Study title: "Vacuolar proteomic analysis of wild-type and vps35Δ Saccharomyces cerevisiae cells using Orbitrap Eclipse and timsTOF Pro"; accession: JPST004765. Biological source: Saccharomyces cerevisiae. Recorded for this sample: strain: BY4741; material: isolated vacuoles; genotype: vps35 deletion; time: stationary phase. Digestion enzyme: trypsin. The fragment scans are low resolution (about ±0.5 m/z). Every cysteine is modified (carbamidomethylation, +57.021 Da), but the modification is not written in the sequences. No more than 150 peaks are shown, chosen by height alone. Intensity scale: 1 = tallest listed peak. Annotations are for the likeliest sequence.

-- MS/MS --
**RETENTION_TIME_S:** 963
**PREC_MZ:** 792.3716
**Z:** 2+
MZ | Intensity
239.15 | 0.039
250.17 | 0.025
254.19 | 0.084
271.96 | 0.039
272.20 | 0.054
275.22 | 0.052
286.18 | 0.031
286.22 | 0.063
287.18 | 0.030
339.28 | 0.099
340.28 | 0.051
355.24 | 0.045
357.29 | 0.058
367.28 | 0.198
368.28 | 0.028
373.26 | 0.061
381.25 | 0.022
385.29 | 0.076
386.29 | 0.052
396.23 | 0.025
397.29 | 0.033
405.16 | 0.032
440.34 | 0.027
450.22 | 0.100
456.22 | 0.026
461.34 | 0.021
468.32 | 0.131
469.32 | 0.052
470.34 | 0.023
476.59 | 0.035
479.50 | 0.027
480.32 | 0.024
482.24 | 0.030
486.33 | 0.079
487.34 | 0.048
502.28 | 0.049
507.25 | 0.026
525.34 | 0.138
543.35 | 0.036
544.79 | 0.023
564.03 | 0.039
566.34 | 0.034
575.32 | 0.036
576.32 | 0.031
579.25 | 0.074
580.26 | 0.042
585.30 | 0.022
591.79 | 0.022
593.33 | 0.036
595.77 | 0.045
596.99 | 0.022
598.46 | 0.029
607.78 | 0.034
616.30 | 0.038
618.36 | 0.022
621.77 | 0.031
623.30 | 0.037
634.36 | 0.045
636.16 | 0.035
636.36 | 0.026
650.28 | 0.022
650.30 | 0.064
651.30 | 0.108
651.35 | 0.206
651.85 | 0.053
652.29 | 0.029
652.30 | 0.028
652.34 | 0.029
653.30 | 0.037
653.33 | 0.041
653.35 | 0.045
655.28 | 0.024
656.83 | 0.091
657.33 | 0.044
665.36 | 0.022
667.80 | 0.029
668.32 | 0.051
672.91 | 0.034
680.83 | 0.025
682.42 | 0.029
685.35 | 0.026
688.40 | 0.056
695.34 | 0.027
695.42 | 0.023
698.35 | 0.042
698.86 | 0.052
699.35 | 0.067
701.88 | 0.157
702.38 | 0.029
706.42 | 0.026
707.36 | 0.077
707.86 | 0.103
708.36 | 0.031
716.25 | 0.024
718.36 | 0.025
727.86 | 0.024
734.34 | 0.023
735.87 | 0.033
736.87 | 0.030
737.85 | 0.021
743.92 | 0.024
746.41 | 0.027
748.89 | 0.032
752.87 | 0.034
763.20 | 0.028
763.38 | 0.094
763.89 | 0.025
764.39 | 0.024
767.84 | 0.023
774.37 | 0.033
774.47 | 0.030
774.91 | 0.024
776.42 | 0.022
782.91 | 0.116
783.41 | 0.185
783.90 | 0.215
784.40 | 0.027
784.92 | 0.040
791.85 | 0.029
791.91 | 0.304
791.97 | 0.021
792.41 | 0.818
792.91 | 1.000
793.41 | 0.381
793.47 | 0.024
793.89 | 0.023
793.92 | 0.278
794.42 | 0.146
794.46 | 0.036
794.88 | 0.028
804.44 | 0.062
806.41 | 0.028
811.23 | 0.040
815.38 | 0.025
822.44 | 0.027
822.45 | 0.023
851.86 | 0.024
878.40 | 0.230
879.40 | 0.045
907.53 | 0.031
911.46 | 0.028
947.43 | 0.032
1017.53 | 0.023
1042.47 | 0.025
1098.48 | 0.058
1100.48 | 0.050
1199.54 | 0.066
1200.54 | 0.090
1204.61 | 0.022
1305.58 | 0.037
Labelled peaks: 878.40 = y7, 367.28 = b4-H2O, 783.41 = p-H2O²⁺, 525.34 = b6-H2O, 468.32 = b5-H2O, 450.22 = y3, 763.38 = y6, 656.83 = y11²⁺, 254.19 = b3-H2O, 486.33 = b5, 707.36 = y12²⁺, 385.29 = b4, 579.25 = y4, 1199.54 = y10, 650.30 = y5, 1098.48 = y9, 357.29 = a4, 688.40 = b7-H2O, 272.20 = b3, 469.32 = b5-H2O M+1, 879.40 = y7 M+1, 543.35 = b6, 368.28 = b4-H2O M+1, 706.42 = b7
Candidate sequences: {"LGTITGYDLAEN(deam)CR": 0.98}
Elemental formula: C66H106N18O25S
Monoisotopic mass: 1582.7297 Da
Share of listed intensity explained: 22%
Backbone bonds with an ion: 10 of 13
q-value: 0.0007
Measured neutral mass: 1582.729 Da